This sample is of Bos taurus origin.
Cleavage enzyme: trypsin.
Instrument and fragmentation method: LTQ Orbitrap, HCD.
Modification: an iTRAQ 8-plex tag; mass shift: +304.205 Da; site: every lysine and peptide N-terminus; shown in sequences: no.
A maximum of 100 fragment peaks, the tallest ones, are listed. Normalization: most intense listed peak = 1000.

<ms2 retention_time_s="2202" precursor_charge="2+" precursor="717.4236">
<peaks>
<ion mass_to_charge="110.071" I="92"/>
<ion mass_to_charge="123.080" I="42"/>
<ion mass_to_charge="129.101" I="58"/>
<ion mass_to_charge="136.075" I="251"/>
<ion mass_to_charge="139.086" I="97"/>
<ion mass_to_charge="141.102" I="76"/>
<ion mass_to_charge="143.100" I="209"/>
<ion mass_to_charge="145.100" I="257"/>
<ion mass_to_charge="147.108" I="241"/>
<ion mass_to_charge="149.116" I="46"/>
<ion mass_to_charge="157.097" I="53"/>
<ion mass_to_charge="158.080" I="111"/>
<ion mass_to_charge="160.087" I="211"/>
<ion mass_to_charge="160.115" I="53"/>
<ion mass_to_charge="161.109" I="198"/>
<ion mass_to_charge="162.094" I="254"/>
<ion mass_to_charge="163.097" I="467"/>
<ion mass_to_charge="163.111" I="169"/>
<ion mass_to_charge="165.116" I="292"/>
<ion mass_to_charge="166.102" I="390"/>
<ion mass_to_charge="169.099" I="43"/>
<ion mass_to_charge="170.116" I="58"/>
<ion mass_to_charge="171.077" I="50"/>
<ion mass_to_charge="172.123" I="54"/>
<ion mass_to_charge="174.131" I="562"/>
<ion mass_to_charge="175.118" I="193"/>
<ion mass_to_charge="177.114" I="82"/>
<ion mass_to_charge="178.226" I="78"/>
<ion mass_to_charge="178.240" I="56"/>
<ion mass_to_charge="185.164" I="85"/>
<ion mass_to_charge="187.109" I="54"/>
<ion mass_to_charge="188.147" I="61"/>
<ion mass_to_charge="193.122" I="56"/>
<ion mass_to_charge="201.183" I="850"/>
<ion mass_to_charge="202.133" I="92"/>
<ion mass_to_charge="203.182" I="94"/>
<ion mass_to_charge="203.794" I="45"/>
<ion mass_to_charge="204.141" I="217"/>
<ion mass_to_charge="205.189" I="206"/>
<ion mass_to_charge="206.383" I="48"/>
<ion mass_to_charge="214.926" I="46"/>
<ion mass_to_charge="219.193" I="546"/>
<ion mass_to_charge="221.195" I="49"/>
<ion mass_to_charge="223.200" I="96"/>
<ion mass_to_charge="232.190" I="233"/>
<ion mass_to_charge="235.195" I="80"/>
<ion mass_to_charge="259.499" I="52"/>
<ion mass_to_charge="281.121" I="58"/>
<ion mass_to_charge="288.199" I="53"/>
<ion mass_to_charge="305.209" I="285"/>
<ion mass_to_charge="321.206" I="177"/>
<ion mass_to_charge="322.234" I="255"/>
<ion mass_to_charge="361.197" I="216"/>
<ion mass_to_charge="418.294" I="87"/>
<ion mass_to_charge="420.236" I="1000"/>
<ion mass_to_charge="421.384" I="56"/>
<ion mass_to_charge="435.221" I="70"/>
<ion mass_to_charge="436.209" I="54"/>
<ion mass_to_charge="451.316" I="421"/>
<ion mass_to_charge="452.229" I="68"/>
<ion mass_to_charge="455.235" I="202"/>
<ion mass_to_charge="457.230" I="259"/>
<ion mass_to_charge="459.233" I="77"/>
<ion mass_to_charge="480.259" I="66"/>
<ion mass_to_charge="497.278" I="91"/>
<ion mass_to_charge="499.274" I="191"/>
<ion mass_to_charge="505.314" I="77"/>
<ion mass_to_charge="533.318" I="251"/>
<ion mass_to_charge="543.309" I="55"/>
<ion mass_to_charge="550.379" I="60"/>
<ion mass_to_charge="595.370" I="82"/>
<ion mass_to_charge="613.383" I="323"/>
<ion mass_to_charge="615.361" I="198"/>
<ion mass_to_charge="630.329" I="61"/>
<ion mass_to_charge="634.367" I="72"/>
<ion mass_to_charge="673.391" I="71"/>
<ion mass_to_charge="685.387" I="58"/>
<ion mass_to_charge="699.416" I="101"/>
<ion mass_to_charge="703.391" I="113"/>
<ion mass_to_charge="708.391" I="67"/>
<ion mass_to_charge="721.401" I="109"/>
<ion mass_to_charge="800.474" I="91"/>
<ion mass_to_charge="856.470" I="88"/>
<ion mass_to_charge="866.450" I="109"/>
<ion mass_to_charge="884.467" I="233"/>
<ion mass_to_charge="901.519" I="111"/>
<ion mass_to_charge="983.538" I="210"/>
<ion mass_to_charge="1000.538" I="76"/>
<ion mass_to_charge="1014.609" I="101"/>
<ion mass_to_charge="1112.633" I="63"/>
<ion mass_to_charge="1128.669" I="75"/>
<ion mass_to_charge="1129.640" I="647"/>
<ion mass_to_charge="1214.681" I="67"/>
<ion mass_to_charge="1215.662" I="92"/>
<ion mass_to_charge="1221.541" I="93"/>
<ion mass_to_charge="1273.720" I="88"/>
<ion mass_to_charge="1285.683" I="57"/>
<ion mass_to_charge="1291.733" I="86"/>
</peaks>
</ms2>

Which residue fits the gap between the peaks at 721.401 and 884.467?
Observed 163.066, residue mass 163.063, matched to tyrosine (Y).

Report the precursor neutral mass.
Take the m/z, subtract 1.00728, multiply what remains by 2, and you get 1432.833 Da.

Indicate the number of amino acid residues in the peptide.
Number of residues: 7.

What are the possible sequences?
DLTSYVK (secure)

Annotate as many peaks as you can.
451.32 [y(1)] | 550.38 [y(2)] | 800.47 [y(4)] | 901.52 [y(5)] | 1014.61 [y(6)] | 420.24 [b(1)] | 533.32 [b(2)] | 634.37 [b(3)] | 721.40 [b(4)] | 884.47 [b(5)] | 983.54 [b(6)] | 703.39 [b(4)-H2O] | 866.45 [b(5)-H2O] | 856.47 [a(5)] | 136.08 [Y immonium] | 305.21 [intact tag]

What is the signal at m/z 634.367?
The ion observed at m/z 634.367 is b(3). It represents the first 3 residues (DLT), charge 1+.

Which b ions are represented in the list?
b1, b2, b3, b4, b5 and b6.

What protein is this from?
Lysozyme C, tracheal isozyme (Q27996), residues 137 to 143; the same sequence is also encoded elsewhere (other genes: 2).